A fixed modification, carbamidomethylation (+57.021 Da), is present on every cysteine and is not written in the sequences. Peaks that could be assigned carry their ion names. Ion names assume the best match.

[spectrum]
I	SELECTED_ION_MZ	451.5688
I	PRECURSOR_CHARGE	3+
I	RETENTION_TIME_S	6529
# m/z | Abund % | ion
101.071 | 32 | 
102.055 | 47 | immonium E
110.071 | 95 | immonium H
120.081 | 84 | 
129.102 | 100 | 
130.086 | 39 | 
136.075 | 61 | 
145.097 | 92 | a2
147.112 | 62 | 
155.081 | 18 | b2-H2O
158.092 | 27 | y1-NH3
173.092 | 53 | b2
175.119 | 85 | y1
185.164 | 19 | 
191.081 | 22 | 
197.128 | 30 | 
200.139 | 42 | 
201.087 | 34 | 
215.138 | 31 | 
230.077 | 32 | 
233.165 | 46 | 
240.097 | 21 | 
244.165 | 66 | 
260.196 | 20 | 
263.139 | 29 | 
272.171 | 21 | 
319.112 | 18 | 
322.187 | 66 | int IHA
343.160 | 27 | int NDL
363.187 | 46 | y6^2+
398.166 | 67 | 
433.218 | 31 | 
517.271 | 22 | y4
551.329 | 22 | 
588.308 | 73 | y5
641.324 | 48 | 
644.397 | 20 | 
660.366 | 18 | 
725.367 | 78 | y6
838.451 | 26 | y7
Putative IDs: {"TANDLIHAENVR": 0.99}
Modifications: none
Chemical formula: C56H93N19O20
Cleavages seen: 6 of 11
Neutral mass: 1351.685 Da
Residues whose order the peaks leave open: T1-A2, N3-L5, E9-V11

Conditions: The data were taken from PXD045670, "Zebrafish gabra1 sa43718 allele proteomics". Sampled organism(s): Danio rerio. The peptides come from proteins digested with trypsin. The instrument used was Q Exactive.